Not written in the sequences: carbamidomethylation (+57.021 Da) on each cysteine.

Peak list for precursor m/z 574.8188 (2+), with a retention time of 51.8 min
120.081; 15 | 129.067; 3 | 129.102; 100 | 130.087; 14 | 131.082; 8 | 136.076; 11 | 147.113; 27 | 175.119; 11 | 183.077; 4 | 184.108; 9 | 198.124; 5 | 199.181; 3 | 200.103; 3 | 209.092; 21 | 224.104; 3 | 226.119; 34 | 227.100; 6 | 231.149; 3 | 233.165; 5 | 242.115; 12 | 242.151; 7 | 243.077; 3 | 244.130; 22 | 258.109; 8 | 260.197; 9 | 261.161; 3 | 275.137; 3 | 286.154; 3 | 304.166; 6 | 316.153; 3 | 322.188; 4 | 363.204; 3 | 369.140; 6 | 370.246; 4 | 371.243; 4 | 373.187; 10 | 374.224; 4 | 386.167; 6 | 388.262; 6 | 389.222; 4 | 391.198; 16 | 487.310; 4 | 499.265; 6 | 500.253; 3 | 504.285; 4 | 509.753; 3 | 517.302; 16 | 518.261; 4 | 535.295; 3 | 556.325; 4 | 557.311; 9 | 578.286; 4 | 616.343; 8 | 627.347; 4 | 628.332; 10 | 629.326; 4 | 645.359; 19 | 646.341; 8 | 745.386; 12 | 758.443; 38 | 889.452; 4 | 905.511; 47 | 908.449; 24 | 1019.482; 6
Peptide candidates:
1) DKFLQEQIK, near certain, 99%
PTMs: none
Calculated mass: 1147.6237 Da
Precursor error: -0.6 ppm
Matched intensity: 66%
Neutral mass: 1147.623 Da
Residues the ladder does not order: D1-K2
Marked peaks:
| m/z | ion |
|---|---|
| 129.10 | y1-H2O |
| 905.51 | y7 |
| 758.44 | y6 |
| 226.12 | b2-H2O |
| 147.11 | y1 |
| 244.13 | b2 |
| 645.36 | y5 |
| 517.30 | y4 |
| 391.20 | b3 |
| 120.08 | Imm-F |
| 130.09 | y1-NH3 |
| 373.19 | b3-H2O |
| 628.33 | y5-NH3 |
| 260.20 | y2 |
| 258.11 | QE internal |
| 242.15 | LQ internal |
| 386.17 | QEQ internal |
| 388.26 | y3 |
| 227.10 | b2-NH3 |
| 233.17 | FL-CO internal |
| 389.22 | FLQ internal |
| 504.29 | b4 |
| 889.45 | b7 |
| 370.25 | y3-H2O |
| 518.26 | FLQE internal |
| 627.35 | y5-H2O |
| 363.20 | a3 |
| 261.16 | FL internal |

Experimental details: The sample analysed here came from Bombyx mori. Recorded for this sample: material: whole animal; time: egg, freshly laid (white); stage: egg. Digest: trypsin. Mass spectrometer: Orbitrap Exploris 480. Fragmentation method: HCD.